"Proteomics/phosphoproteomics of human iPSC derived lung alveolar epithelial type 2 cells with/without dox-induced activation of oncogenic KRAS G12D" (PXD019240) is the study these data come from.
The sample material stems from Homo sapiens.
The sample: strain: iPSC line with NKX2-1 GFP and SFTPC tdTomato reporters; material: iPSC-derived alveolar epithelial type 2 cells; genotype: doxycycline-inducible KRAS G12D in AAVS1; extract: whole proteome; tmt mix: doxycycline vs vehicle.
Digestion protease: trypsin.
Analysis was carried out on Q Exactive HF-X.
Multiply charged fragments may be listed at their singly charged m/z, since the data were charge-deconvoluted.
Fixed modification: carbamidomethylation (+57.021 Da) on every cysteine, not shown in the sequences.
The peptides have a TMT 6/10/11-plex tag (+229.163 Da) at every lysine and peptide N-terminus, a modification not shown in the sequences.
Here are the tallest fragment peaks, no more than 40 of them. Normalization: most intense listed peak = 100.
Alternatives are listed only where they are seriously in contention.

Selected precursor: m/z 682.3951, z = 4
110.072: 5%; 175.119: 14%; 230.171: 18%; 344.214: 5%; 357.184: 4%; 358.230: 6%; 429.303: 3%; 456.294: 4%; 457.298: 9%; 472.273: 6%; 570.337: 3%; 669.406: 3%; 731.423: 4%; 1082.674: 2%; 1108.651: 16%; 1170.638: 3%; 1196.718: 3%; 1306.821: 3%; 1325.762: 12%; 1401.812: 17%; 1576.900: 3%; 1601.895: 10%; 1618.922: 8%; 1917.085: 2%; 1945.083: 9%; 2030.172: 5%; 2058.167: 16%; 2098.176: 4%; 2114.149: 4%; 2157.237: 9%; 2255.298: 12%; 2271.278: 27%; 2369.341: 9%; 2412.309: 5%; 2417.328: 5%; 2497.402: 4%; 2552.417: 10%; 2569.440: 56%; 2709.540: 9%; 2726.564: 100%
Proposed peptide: QNPGVKNEHRPASALVNPLAR
Estimated probability: 99%
Other contenders: n/a
PTMs: only the fixed ones
Molecular formula: C113[13C]8H202N36[15N]2O33
Monoisotopic mass: 2725.5506 Da
Bonds covered: 11 of 20
Species: Homo sapiens
Measured neutral mass: 2725.551 Da
Assigned peaks:
110.072: 5% (H immonium); 175.119: 14% (y1); 230.171: 18% (intact tag); 344.214: 5% (unknown); 357.184: 4% (unknown); 358.230: 6% (b1); 429.303: 3% (unknown); 456.294: 4% (y4); 457.298: 9% (unknown); 472.273: 6% (b2); 570.337: 3% (y5); 669.406: 3% (y6); 731.423: 4% (unknown); 1082.674: 2% (b6); 1108.651: 16% (y11); 1170.638: 3% (unknown); 1196.718: 3% (b7); 1306.821: 3% (unknown); 1325.762: 12% (b8); 1401.812: 17% (y13); 1576.900: 3% (unknown); 1601.895: 10% (b10-NH3); 1618.922: 8% (b10); 1917.085: 2% (a14); 1945.083: 9% (b14); 2030.172: 5% (a15); 2058.167: 16% (b15); 2098.176: 4% (unknown); 2114.149: 4% (unknown); 2157.237: 9% (b16); 2255.298: 12% (y19); 2271.278: 27% (b17); 2369.341: 9% (y20); 2412.309: 5% (unknown); 2417.328: 5% (unknown); 2497.402: 4% (unknown); 2552.417: 10% (unknown); 2569.440: 56% (unknown); 2709.540: 9% (unknown); 2726.564: 100% (p)